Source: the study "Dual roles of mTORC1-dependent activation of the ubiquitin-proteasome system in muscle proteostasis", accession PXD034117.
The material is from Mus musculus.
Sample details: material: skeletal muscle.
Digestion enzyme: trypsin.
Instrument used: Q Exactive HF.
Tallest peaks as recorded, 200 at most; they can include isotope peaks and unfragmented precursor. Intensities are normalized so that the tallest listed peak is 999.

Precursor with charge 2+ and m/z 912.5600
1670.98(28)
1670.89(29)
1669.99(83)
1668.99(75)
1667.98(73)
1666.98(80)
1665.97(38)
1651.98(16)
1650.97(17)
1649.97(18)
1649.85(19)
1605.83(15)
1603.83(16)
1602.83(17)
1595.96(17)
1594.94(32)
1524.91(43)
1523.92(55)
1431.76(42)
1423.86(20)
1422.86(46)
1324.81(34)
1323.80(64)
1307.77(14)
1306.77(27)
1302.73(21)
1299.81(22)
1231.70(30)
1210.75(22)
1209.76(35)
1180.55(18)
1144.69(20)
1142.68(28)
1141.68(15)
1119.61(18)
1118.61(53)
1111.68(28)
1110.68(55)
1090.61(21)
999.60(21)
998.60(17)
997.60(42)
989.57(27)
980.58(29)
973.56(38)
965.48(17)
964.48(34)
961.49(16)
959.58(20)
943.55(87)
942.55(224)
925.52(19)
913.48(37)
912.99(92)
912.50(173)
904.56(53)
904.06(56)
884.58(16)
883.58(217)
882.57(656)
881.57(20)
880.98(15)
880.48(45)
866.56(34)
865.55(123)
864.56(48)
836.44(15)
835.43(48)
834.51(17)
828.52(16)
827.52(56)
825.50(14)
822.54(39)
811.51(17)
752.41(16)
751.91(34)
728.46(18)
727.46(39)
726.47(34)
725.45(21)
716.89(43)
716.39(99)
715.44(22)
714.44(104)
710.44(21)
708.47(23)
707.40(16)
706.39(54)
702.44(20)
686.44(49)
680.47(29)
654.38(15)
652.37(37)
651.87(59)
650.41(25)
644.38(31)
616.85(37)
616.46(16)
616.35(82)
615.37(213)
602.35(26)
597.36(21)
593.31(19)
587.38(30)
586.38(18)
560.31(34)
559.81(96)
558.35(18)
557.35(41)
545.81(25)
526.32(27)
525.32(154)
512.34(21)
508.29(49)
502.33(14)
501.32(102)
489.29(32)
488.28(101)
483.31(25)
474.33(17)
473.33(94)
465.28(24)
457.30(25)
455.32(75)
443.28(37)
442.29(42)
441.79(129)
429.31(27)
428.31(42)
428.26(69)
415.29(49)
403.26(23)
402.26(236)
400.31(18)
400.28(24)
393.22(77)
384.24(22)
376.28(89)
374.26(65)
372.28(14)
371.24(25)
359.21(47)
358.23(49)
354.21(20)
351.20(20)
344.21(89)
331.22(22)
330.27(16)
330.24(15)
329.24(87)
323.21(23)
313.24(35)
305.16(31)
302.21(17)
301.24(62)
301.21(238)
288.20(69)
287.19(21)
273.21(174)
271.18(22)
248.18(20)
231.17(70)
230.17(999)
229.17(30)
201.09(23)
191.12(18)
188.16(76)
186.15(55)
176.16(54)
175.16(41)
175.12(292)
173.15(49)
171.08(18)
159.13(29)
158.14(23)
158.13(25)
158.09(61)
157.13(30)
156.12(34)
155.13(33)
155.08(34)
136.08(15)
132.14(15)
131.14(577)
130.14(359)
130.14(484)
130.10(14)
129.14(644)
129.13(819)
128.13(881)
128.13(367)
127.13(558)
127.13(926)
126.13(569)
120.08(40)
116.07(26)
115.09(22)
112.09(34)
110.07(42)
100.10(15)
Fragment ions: [(112.09, "R-NH3 immonium"), (126.13, "reporter"), (127.13, "reporter"), (127.13, "reporter"), (128.13, "reporter"), (128.13, "reporter"), (129.13, "reporter"), (129.14, "reporter"), (130.14, "reporter"), (130.14, "reporter"), (131.14, "reporter"), (132.14, "reporter iso1"), (155.08, "PG internal"), (158.09, "y1-NH3"), (175.12, "y1"), (230.17, "intact tag"), (231.17, "intact tag iso1"), (273.21, "a1"), (301.21, "b1"), (302.21, "b1 iso1"), (351.20, "PGPV internal"), (354.21, "y3-NH3"), (371.24, "y3"), (374.26, "a2"), (384.24, "b2-H2O"), (402.26, "b2"), (403.26, "b2 iso1"), (428.26, "y4"), (441.79, "y6++"), (442.29, "y6++ iso1"), (455.32, "K(+229.16)P internal"), (473.33, "a3"), (474.33, "a3 iso1"), (483.31, "b3-H2O"), (501.32, "b3"), (502.33, "b3 iso1"), (508.29, "y5-NH3"), (512.34, "K(+229.16)PG internal"), (525.32, "y5"), (526.32, "y5 iso1"), (586.38, "LDK(+229.16) internal"), (587.38, "a4"), (597.36, "b4-H2O"), (615.37, "b4"), (650.41, "b8++"), (686.44, "a5"), (714.44, "b5"), (715.44, "b5 iso1"), (825.50, "b12++"), (827.52, "b6"), (828.52, "b6 iso1"), (865.55, "y6-NH3"), (866.56, "y6-NH3 iso1"), (882.57, "y6"), (883.58, "y6 iso1"), (884.58, "y6 iso2"), (925.52, "b7-NH3"), (942.55, "b7"), (943.55, "b7 iso1"), (980.58, "y7-NH3"), (997.60, "y7"), (998.60, "y7 iso1"), (999.60, "y7 iso2"), (1110.68, "y8"), (1111.68, "y8 iso1"), (1209.76, "y9"), (1210.75, "y9 iso1"), (1299.81, "b8"), (1306.77, "y10-NH3"), (1307.77, "y10-NH3 iso1"), (1323.80, "y10"), (1324.81, "y10 iso1"), (1422.86, "y11"), (1423.86, "y11 iso1"), (1523.92, "y12"), (1524.91, "y12 iso1")]
Proposed sequence: (+229.16)-ATVNVLDK(+229.16)PGPVR
Estimated probability: 99%
Modifications: a TMT 6/10/11-plex tag on the N-terminus and a TMT 6/10/11-plex tag on K8 | Formula: C76[13C]8H144N20[15N]2O22 | Monoisotopic mass: 1823.1035 Da | Protein: Titin (Ttn, A2ASS6) | Protein's organism: Mus musculus | Measured neutral mass: 1823.105 Da | Specificity: one end was not made by the enzyme | Residues the ladder does not order: P11-V12